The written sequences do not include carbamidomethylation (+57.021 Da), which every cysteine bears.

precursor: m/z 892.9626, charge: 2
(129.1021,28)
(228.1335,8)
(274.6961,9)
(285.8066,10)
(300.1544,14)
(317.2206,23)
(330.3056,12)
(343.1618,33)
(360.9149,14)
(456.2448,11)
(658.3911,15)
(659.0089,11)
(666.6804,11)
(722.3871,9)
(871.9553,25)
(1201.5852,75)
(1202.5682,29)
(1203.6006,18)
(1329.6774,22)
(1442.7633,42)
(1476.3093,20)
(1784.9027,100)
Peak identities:
mz,ion
317.2206,y3 +GIK
658.3911,y6 +QNV
1201.5852,y11
1329.6774,y12 +K
1442.7633,y13 +L
228.1335,b2 +(carb)-IA
343.1618,b3 +D
456.2448,b4 +L
129.1021,a1
300.1544,int ADL
Candidates, best first:
- (carb)-IADLKGQNEDQNVGIK (less likely)
Precursor neutral mass: 1783.911 Da

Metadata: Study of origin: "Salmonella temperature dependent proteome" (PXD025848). Sample from Salmonella enterica subsp. enterica serovar Typhimurium str. 14028S. Sample conditions: strain: 14028s (NCTC 12023); genotype: wild type; material: whole cell lysate; treatment: growth temperature 20 °C; medium: LB medium. Digestion of the proteins employed trypsin. The measurements were made on Q Exactive.